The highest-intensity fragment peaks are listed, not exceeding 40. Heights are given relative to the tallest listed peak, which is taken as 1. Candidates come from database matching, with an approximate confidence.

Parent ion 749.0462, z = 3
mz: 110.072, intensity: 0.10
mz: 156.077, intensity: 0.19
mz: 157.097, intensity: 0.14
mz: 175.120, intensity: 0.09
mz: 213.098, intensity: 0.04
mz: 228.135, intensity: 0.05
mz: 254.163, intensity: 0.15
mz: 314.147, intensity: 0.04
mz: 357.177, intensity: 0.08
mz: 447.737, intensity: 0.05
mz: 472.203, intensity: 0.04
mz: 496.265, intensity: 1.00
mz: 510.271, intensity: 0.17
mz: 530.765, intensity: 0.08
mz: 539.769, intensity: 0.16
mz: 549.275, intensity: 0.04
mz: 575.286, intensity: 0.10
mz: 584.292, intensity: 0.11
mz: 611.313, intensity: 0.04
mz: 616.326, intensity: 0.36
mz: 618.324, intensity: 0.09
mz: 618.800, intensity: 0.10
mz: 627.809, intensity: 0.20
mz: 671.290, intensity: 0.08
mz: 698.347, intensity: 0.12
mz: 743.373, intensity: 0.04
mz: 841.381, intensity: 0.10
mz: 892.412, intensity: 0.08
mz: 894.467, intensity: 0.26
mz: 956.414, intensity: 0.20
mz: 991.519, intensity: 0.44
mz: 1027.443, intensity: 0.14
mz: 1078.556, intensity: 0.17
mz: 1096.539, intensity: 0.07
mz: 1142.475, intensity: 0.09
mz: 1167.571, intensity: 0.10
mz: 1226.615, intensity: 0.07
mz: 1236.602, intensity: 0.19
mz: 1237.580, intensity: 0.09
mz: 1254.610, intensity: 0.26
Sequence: PRPPQSSTGSTASPPVSTPVTGH (0.99)
PTMs: none | Molecular formula: C95H153N29O34 | Theoretical neutral mass: 2244.1135 Da | Share of listed intensity explained: 71% | Backbone bonds with an ion: 11 of 22 | Organism: Homo sapiens
Peak assignments:
156.077	y1
213.098	y2
314.147	y3
510.271	y5
611.313	y6
698.347	y7
894.467	y9
447.737	y9 2+
991.519	y10
496.265	y10 2+
1078.556	y11
254.163	b2
1096.539	b11
1167.571	b12
584.292	b12 2+
1254.610	b13
627.809	b13 2+
575.286	b12-H2O 2+
1236.602	b13-H2O
1237.580	b13-NH3
618.800	b13-H2O 2+
1226.615	a13
743.373	parent-NH3 3+
357.177	internal TASP
110.072	H immonium

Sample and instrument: Sample from Homo sapiens. Sample conditions: method: Q Exactive, LC-MS/MS. Note that fragmentation was by HCD.